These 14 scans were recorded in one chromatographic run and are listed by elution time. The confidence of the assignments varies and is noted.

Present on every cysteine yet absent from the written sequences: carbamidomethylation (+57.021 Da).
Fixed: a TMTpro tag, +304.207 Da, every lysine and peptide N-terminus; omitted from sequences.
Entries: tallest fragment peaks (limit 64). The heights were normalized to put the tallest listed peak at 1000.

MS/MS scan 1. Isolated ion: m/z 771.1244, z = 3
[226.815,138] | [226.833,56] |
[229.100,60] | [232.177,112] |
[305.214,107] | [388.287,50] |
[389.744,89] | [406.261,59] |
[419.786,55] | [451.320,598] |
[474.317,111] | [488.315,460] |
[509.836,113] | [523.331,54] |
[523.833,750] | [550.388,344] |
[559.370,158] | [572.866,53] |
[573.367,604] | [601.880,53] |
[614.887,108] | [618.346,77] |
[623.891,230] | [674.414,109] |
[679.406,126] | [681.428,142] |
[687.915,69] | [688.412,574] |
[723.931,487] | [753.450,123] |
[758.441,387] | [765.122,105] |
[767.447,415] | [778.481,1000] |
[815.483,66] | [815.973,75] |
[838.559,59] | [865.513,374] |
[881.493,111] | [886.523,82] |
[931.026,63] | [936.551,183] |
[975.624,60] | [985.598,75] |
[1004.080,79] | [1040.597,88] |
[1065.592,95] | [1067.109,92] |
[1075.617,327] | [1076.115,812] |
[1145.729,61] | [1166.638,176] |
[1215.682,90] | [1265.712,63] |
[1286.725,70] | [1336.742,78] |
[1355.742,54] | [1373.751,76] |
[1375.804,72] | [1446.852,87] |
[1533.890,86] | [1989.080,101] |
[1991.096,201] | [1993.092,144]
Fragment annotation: {"451.320": "y1 +K", "550.388": "y2 +V", "681.428": "y3 +M", "778.481": "y4 +P", "389.744": "y4(2+)", "865.513": "y5 +S", "936.551": "y6 +A", "1065.592": "y7 +E", "1166.638": "y8 +T", "1265.712": "y9 +V", "1336.742": "y10 +A", "406.261": "b1 +T", "838.559": "b2 +K", "419.786": "b2(2+)", "975.624": "b3 +H", "488.315": "b3(2+)", "523.833": "b4(2+) +A", "1145.729": "b5 +V", "573.367": "b5(2+)", "623.891": "b6(2+) +T", "688.412": "b7(2+) +E", "1446.852": "b8 +A", "723.931": "b8(2+)", "1533.890": "b9 +S", "767.447": "b9(2+)", "815.973": "b10(2+) +P", "881.493": "b11(2+) +M", "931.026": "b12(2+) +V", "614.887": "b6-H2O(2+)", "679.406": "b7-H2O(2+)", "758.441": "b9-H2O(2+)", "765.122": "precursor-H2O(3+)", "229.100": "int PM", "305.214": "intact tag"}
Putative IDs:
* TKHAVTEASPMVK, 0.99
Modifications: only the fixed ones; Cleavages seen: 12 of 12; Neutral mass: 2310.351 Da

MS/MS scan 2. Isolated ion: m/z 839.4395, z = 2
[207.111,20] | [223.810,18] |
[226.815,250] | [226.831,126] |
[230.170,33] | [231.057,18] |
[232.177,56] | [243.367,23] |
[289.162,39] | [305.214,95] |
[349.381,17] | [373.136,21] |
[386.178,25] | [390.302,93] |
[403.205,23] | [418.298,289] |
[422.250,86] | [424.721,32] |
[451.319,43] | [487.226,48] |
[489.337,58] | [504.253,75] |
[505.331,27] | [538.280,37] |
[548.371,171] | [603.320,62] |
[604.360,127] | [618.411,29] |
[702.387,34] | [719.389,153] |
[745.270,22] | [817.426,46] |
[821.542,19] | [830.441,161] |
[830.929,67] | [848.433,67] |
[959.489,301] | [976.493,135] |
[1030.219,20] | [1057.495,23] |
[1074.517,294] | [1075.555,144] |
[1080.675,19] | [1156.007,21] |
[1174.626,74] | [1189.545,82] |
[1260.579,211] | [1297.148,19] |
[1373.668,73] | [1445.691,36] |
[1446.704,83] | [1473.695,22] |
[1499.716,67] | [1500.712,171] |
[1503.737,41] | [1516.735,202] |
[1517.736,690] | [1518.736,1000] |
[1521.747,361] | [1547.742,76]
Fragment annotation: {"289.162": "y3 +GGR", "403.205": "y4 +N", "504.253": "y5 +T", "603.320": "y6 +V", "702.387": "y7 +V", "830.441": "y8 +Q", "959.489": "y9 +E", "1074.517": "y10 +D", "1189.545": "y11 +D", "1260.579": "y12 +A", "418.298": "b1 +L", "489.337": "b2 +A", "604.360": "b3 +D", "719.389": "b4 +D", "848.433": "b5 +E", "976.493": "b6 +Q", "1075.555": "b7 +V", "1174.626": "b8 +V", "386.178": "y4-NH3", "487.226": "y5-NH3", "1057.495": "y10-NH3", "390.302": "a1", "830.929": "precursor-NH3(2+)", "373.136": "int DEQ", "305.214": "intact tag"}
Putative IDs:
* LADDEQVVTNGGR, 0.99
Modifications: only the fixed ones; Cleavages seen: 10 of 12; Neutral mass: 1676.864 Da

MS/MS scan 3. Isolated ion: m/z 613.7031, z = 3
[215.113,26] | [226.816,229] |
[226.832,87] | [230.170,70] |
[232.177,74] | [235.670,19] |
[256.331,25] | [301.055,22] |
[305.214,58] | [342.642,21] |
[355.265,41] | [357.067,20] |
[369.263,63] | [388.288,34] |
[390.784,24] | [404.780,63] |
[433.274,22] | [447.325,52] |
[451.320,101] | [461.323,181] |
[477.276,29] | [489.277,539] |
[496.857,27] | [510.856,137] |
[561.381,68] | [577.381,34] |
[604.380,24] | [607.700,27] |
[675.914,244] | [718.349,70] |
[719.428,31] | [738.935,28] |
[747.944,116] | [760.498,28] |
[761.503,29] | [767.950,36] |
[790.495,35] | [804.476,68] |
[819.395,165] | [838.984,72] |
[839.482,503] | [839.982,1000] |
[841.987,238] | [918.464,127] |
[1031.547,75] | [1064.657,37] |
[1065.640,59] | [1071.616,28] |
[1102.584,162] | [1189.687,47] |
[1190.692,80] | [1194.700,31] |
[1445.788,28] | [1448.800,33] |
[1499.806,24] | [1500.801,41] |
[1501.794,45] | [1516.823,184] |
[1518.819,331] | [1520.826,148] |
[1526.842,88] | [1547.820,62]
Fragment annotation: {"489.277": "y5", "718.349": "y8 +GGD", "819.395": "y9 +T", "918.464": "y10 +V", "1031.547": "y11 +L", "1102.584": "y12 +A", "369.263": "b1(2+) +K", "404.780": "b2(2+) +A", "461.323": "b3(2+) +L", "510.856": "b4(2+) +V", "561.381": "b5(2+) +T", "675.914": "b8(2+) +GGD", "719.428": "b9(2+) +S", "747.944": "b10(2+) +G", "215.113": "y2-NH3", "738.935": "b10-H2O(2+)", "607.700": "precursor-H2O(3+)", "305.214": "intact tag"}
Putative IDs:
* KALVTGGDSGIGR, 0.99
Modifications: only the fixed ones; Cleavages seen: 8 of 12; Neutral mass: 1838.087 Da

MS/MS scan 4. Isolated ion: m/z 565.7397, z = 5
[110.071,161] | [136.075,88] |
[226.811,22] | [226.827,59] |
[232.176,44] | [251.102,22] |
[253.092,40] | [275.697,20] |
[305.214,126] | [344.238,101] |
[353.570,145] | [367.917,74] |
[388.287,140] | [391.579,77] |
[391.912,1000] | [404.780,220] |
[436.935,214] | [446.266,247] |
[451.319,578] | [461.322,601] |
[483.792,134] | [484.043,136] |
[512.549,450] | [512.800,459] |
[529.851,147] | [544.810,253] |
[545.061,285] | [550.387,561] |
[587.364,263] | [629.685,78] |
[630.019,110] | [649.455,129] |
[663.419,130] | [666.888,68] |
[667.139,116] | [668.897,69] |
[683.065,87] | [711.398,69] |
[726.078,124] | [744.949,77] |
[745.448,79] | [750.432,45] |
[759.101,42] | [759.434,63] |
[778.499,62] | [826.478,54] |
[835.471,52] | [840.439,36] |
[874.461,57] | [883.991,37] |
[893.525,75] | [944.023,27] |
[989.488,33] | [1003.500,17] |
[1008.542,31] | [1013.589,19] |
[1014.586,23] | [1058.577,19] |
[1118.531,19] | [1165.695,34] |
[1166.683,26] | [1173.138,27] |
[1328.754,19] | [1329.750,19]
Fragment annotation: {"451.319": "y1 +K", "550.387": "y2 +V", "275.697": "y2(2+)", "649.455": "y3 +V", "778.499": "y4 +E", "893.525": "y5 +D", "663.419": "y6(2+) +K", "744.949": "y7(2+) +Y", "826.478": "y8(2+) +Y", "883.991": "y9(2+) +D", "404.780": "b2(2+) +AK", "461.322": "b3(2+) +L", "529.851": "b4(2+) +H", "353.570": "b4(3+)", "587.364": "b5(2+) +D", "391.912": "b5(3+)", "668.897": "b6(2+) +Y", "446.266": "b6(3+)", "750.432": "b7(2+) +Y", "683.065": "b9(3+) +KD", "726.078": "b10(3+) +E", "759.101": "b11(3+) +V", "253.092": "int HD", "711.398": "int YKD", "759.434": "int YYK", "840.439": "int YKDE", "874.461": "int DYYK", "110.071": "Imm-H", "136.075": "Imm-Y", "305.214": "intact tag", "745.448": "y7(2+)+i"}
Putative IDs:
* AKLHDYYKDEVVK, 0.99
Modifications: only the fixed ones; Cleavages seen: 11 of 12; Neutral mass: 2823.662 Da

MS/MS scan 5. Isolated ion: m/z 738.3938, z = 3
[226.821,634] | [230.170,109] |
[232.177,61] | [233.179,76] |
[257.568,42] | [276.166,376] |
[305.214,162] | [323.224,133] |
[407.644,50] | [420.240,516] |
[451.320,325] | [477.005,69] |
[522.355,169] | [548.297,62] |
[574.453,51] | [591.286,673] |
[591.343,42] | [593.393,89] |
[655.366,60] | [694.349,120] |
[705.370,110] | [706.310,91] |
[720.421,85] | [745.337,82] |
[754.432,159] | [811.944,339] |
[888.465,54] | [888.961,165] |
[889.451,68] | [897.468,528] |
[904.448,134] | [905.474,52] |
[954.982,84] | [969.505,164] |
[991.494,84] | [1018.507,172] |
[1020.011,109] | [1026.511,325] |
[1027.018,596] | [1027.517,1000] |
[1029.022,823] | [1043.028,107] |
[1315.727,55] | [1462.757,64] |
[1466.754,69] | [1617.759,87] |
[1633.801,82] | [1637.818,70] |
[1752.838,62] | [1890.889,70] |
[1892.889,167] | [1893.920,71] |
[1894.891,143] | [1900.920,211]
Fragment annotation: {"276.166": "y2 +TR", "591.286": "y4 +WE", "706.310": "y5 +D", "904.448": "y7 +VV", "897.468": "y12(2+)", "420.240": "b1 +D", "548.297": "b2 +Q", "655.366": "b6(2+)", "754.432": "b8(2+) +VV", "811.944": "b9(2+) +D", "969.505": "b11(2+) +WE", "888.465": "y12-H2O(2+)", "888.961": "y12-NH3(2+)", "591.343": "a3", "305.214": "intact tag"}
Putative IDs:
* DQAEKEVVDWETR, 0.99
Modifications: only the fixed ones; Cleavages seen: 6 of 12; Neutral mass: 2212.160 Da

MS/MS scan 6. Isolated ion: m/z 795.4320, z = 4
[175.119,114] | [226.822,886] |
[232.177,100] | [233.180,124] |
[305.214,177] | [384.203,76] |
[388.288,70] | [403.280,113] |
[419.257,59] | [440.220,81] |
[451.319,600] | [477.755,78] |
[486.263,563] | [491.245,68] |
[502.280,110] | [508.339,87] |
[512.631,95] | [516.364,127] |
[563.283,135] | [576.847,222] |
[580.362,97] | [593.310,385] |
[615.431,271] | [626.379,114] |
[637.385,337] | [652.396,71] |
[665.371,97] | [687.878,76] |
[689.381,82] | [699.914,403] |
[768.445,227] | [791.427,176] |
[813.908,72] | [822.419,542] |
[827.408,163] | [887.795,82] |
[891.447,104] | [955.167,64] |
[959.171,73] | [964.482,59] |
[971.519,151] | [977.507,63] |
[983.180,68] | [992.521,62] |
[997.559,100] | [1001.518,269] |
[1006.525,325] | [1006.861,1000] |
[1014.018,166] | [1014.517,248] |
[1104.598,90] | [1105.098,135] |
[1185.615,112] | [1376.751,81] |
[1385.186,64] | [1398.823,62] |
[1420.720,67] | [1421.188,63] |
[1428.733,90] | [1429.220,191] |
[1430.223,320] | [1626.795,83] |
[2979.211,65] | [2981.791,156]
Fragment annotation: {"175.119": "y1 +R", "502.280": "y4 +PVM", "971.519": "y8", "486.263": "y8(2+)", "1185.615": "y10 +VD", "593.310": "y10(2+)", "822.419": "y14(2+)", "964.482": "y16(2+) +FH", "1014.018": "y17(2+) +V", "887.795": "y20(3+) +SKD", "419.257": "b1 +N", "576.847": "b5(2+)", "626.379": "b6(2+) +V", "1398.823": "b7 +F", "699.914": "b7(2+)", "768.445": "b8(2+) +H", "512.631": "b8(3+)", "997.559": "b12(2+)", "665.371": "b12(3+)", "1104.598": "b14(2+) +VD", "477.755": "y8-NH3(2+)", "1626.795": "y14-NH3", "813.908": "y14-NH3(2+)", "384.203": "int VFH", "305.214": "intact tag", "1014.517": "y17(2+)+i", "1105.098": "b14(2+)+i"}
Putative IDs:
* NVSKDVFHPVFDVDQQGRPVMR, 0.90
Modifications: only the fixed ones; Cleavages seen: 10 of 21; Neutral mass: 3177.699 Da

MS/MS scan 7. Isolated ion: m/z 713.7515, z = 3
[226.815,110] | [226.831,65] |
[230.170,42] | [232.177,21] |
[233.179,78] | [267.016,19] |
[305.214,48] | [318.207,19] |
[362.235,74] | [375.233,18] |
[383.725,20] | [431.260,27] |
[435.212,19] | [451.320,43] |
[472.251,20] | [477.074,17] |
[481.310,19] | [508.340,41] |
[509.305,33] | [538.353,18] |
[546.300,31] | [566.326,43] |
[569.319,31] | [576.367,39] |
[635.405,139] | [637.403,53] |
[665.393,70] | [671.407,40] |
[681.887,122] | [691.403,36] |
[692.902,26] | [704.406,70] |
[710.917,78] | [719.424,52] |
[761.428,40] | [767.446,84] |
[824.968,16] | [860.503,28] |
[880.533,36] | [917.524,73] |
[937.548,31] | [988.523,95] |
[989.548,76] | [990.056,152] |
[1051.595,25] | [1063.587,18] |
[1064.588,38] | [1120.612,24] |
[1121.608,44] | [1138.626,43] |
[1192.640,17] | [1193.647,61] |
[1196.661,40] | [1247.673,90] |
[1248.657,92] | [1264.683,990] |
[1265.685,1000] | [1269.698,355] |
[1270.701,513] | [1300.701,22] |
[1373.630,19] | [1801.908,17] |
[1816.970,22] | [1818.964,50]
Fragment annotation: {"988.523": "y9", "710.917": "y10(2+) +K", "824.968": "y12(2+) +LD", "719.424": "b4", "576.367": "b5(2+) +K", "860.503": "b11-H2O(2+)", "917.524": "b12-NH3(2+)", "305.214": "intact tag"}
Putative IDs:
* SVLDKPGFGVELNR, 0.60
Neutral mass: 2138.233 Da

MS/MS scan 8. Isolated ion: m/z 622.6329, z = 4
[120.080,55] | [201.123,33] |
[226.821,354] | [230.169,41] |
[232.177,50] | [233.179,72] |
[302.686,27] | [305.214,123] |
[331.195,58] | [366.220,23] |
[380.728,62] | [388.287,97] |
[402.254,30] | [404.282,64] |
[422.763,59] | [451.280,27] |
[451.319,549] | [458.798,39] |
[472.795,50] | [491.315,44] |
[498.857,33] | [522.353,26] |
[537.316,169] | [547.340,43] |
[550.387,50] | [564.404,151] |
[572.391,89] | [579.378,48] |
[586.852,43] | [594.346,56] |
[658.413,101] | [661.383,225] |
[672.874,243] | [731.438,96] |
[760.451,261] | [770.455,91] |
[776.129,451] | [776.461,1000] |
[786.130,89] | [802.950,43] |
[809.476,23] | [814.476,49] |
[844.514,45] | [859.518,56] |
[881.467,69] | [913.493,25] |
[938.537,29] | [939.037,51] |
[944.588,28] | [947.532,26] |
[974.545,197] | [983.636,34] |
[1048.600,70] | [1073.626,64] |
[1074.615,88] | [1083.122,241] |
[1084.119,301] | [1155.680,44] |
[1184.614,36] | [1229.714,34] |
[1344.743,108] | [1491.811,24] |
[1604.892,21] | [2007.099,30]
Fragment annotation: {"451.319": "y1 +K", "498.857": "y3(2+) +LK", "572.391": "y4(2+) +F", "658.413": "y6(2+) +GD", "944.588": "b5", "472.795": "b5(2+)", "1073.626": "b6 +E", "537.316": "b6(2+)", "586.852": "b7(2+) +V", "1229.714": "b8 +G", "1344.743": "b9 +D", "672.874": "b9(2+)", "1491.811": "b10 +F", "1604.892": "b11 +L", "802.950": "b11(2+)", "814.476": "b4-NH3", "120.080": "Imm-F", "305.214": "intact tag"}
Putative IDs:
* REQLLEVGDFLKK, 0.99
Modifications: only the fixed ones; Cleavages seen: 8 of 12; Neutral mass: 2486.502 Da

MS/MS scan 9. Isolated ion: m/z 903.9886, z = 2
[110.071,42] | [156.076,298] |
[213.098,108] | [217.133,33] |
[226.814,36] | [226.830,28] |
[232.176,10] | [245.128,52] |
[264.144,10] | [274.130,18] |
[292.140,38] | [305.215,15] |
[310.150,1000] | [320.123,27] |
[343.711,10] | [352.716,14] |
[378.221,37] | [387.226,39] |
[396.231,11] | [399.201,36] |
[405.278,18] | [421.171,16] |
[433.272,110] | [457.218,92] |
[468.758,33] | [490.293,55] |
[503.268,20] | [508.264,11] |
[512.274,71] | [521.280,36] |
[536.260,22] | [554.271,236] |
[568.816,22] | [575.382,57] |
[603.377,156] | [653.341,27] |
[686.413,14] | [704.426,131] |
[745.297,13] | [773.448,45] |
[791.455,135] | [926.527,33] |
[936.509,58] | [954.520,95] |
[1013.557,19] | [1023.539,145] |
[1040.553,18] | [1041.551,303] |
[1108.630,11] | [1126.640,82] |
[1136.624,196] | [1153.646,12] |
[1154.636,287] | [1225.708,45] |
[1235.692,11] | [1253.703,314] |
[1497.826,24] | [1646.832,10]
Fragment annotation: {"156.076": "y1 +H", "213.098": "y2 +G", "310.150": "y3 +P", "457.218": "y4 +F", "554.271": "y5 +P", "653.341": "y6 +V", "433.272": "b1 +Q", "490.293": "b2 +G", "603.377": "b3 +I", "704.426": "b4 +T", "791.455": "b5 +S", "954.520": "b6 +Y", "1041.551": "b7 +S", "1154.636": "b8 +L", "1253.703": "b9 +V", "1497.826": "b11 +PF", "292.140": "y3-H2O", "686.413": "b4-H2O", "773.448": "b5-H2O", "936.509": "b6-H2O", "1023.539": "b7-H2O", "1136.624": "b8-H2O", "1235.692": "b9-H2O", "405.278": "a1", "575.382": "a3", "926.527": "a6", "1013.557": "a7", "1126.640": "a8", "1225.708": "a9", "217.133": "int PF-CO", "245.128": "int PF", "399.201": "int PFPG", "110.071": "Imm-H", "305.215": "intact tag"}
Putative IDs:
* QGITSYSLVPFPGH, 0.99
Modifications: only the fixed ones; Cleavages seen: 13 of 13; Neutral mass: 1805.963 Da

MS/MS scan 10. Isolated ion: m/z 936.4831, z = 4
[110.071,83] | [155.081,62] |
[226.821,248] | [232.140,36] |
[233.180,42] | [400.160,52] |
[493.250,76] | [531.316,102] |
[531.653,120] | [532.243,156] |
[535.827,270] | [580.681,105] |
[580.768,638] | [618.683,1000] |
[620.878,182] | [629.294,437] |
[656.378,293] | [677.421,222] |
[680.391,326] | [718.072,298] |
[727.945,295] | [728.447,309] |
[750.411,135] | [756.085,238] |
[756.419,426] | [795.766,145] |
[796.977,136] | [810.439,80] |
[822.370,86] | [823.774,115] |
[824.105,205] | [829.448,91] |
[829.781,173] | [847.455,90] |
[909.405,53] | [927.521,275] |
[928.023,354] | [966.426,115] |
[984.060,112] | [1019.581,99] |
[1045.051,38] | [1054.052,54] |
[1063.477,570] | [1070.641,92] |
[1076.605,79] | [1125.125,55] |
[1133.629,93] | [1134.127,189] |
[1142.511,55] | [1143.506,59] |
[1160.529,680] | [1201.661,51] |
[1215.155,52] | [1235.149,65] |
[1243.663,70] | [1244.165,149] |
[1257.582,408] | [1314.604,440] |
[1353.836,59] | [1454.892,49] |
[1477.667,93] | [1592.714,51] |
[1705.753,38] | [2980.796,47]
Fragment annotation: {"232.140": "y2 +GR", "493.250": "y4 +NF", "822.370": "y7 +AEE", "909.405": "y8 +S", "966.426": "y9 +G", "1063.477": "y10 +P", "532.243": "y10(2+)", "1160.529": "y11 +P", "580.768": "y11(2+)", "1257.582": "y12 +P", "629.294": "y12(2+)", "1314.604": "y13 +G", "1477.667": "y14 +Y", "1705.753": "y16 +NN", "1070.641": "b4", "535.827": "b4(2+)", "620.878": "b6(2+) +LG", "1353.836": "b7 +I", "677.421": "b7(2+)", "1454.892": "b8 +T", "727.945": "b8(2+)", "531.316": "b9(3+) +H", "927.521": "b11(2+) +FD", "618.683": "b11(3+)", "984.060": "b12(2+) +L", "656.378": "b12(3+)", "1019.581": "b13(2+) +A", "1076.605": "b14(2+) +N", "718.072": "b14(3+)", "1133.629": "b15(2+) +N", "756.085": "b15(3+)", "1215.155": "b16(2+) +Y", "810.439": "b16(3+)", "1243.663": "b17(2+) +G", "829.448": "b17(3+)", "1142.511": "y11-H2O", "1143.506": "y11-NH3", "1235.149": "b17-NH3(2+)", "155.081": "int GP", "400.160": "int HFD", "110.071": "Imm-H", "531.653": "b9(3+)+i", "728.447": "b8(2+)+i", "756.419": "b15(3+)+i", "829.781": "b17(3+)+i", "928.023": "b11(2+)+i", "1134.127": "b15(2+)+i", "1244.165": "b17(2+)+i"}
Putative IDs:
* KAFDLGITHFDLANNYGPPPGSAEENFGR, 0.99
Modifications: only the fixed ones; Cleavages seen: 19 of 28; Neutral mass: 3741.903 Da

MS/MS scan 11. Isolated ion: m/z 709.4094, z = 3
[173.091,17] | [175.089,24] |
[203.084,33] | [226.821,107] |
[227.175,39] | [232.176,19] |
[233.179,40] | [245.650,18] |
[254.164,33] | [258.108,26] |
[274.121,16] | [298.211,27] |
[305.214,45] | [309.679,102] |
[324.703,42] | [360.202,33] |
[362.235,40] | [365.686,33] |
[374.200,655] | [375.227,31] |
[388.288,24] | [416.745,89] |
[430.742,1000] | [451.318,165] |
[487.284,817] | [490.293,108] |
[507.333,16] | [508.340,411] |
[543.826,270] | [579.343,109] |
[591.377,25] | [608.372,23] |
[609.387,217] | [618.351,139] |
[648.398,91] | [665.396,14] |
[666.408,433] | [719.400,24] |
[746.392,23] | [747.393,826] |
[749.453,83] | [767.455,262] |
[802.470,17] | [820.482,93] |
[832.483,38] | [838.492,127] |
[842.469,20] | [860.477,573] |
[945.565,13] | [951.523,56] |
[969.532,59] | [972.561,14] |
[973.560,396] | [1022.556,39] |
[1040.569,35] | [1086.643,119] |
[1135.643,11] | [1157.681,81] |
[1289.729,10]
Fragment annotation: {"451.318": "y1 +K", "508.340": "y2 +G", "609.387": "y3 +T", "666.408": "y4 +G", "767.455": "y5 +T", "838.492": "y6 +A", "969.532": "y7 +M", "1040.569": "y8 +A", "362.235": "b1 +G", "490.293": "b2 +Q", "618.351": "b3 +Q", "747.393": "b4 +E", "860.477": "b5 +I", "973.560": "b6 +L", "1086.643": "b7 +L", "1157.681": "b8 +A", "591.377": "y3-H2O", "648.398": "y4-H2O", "324.703": "y4-H2O(2+)", "375.227": "y5-H2O(2+)", "820.482": "y6-H2O", "951.523": "y7-H2O", "1022.556": "y8-H2O", "1135.643": "y9-H2O", "842.469": "b5-H2O", "719.400": "a4", "832.483": "a5", "945.565": "a6", "173.091": "int AT", "175.089": "int AM-CO", "203.084": "int AM", "227.175": "int IL", "258.108": "int QE", "274.121": "int AMA", "298.211": "int LLA", "305.214": "intact tag"}
Putative IDs:
* GQQEILLAMATGTGK, 0.99
Modifications: only the fixed ones; Cleavages seen: 14 of 14; Neutral mass: 2125.206 Da

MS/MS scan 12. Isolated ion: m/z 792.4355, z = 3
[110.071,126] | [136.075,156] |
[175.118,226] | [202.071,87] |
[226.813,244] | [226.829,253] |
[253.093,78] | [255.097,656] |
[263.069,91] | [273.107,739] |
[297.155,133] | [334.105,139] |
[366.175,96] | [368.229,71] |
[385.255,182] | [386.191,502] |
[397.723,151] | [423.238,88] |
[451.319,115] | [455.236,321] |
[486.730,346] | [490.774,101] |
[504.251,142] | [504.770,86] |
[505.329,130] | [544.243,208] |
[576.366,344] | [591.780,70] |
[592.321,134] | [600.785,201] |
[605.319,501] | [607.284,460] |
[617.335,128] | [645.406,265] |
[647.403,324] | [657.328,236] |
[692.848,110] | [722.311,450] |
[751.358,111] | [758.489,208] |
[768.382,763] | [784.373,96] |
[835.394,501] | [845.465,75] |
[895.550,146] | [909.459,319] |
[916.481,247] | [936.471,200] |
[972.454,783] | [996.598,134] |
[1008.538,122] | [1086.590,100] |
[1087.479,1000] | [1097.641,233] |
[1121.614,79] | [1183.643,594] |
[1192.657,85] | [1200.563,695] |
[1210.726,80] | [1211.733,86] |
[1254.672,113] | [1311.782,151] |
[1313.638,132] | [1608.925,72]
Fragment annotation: {"175.118": "y1 +R", "504.251": "y5", "617.335": "y6 +I", "916.481": "y9 +GEI", "1086.590": "y11 +GI", "1183.643": "y12 +P", "592.321": "y12(2+)", "1254.672": "y13 +A", "505.329": "b2 +TV", "576.366": "b3 +A", "647.403": "b4 +A", "909.459": "b6 +M[+15.9949]D", "1008.538": "b7 +V", "1121.614": "b8 +L", "1192.657": "b9 +A", "845.465": "b6-CH4SO"}
Putative IDs:
* TVAAM[+15.9949]DVLAPGIGEIIGGSQR, 0.99
Modifications: oxidation on M5; Cleavages seen: 12 of 20; Neutral mass: 2374.285 Da

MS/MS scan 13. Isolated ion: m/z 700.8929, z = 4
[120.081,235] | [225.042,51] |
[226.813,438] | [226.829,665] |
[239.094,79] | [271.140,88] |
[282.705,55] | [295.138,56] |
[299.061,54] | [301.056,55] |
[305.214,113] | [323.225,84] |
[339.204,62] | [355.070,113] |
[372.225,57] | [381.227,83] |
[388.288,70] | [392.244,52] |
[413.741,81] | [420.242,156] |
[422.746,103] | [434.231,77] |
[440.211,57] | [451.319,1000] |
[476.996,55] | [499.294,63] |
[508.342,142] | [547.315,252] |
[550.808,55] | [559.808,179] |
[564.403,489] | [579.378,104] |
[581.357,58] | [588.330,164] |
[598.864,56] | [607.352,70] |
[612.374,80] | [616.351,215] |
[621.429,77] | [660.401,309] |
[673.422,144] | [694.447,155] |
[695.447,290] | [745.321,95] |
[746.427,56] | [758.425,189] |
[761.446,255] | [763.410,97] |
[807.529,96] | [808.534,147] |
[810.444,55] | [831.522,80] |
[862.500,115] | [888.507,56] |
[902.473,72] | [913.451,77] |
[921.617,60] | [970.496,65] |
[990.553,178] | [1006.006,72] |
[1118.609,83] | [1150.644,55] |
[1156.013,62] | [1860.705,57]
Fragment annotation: {"451.319": "y1 +K", "564.403": "y2 +L", "282.705": "y2(2+)", "695.447": "y3 +M", "547.315": "b2 +NQ", "660.401": "b3 +L", "761.446": "b4 +T", "862.500": "b5 +T", "990.553": "b6 +Q", "1118.609": "b7 +Q", "271.140": "int NGV", "120.081": "Imm-F", "305.214": "intact tag"}
Putative IDs:
* NQLTTQQLINGVAGTDFMLK, 0.90
Modifications: only the fixed ones; Cleavages seen: 9 of 19; Neutral mass: 2799.542 Da

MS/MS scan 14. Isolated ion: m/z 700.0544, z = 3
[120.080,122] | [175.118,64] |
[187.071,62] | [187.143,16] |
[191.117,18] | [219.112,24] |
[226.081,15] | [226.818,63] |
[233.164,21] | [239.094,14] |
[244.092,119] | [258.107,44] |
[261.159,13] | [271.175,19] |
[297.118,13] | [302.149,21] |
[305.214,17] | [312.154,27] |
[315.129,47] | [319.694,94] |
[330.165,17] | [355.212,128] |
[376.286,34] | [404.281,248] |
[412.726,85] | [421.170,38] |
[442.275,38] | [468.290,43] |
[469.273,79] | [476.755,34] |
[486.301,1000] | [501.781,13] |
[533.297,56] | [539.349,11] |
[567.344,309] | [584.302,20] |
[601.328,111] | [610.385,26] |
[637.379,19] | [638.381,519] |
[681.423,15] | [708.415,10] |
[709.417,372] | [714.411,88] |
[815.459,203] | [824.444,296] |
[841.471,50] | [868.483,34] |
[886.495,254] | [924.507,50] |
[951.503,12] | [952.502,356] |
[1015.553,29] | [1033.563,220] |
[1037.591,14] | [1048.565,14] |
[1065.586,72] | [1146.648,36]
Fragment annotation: {"175.118": "y1 +R", "486.301": "y4 +PTL", "601.328": "y5 +D", "714.411": "y6 +L", "815.459": "y7 +T", "886.495": "y8 +A", "1033.563": "y9 +F", "1146.648": "y10 +L", "404.281": "b1 +V", "567.344": "b2 +Y", "638.381": "b3 +A", "709.417": "b4 +A", "824.444": "b5 +D", "952.502": "b6 +Q", "1065.586": "b7 +L", "271.175": "y2-NH3", "468.290": "y4-H2O", "469.273": "y4-NH3", "584.302": "y5-NH3", "868.483": "y8-H2O", "1015.553": "y9-H2O", "1048.565": "b7-NH3", "376.286": "a1", "539.349": "a2", "610.385": "a3", "681.423": "a4", "924.507": "a6", "1037.591": "a7", "187.071": "int AD", "191.117": "int FA-CO", "219.112": "int FA", "233.164": "int LF-CO", "244.092": "int DQ", "258.107": "int AAD", "261.159": "int LF", "312.154": "int TLD-H2O", "315.129": "int ADQ", "330.165": "int TLD", "421.170": "int YAAD", "120.080": "Imm-F", "305.214": "intact tag"}
Putative IDs:
* VYAADQLFATLDPTLR, 0.99
Modifications: only the fixed ones; Cleavages seen: 13 of 15; Neutral mass: 2097.141 Da

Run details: Enzyme: trypsin. Source instrument: Orbitrap Fusion Lumos.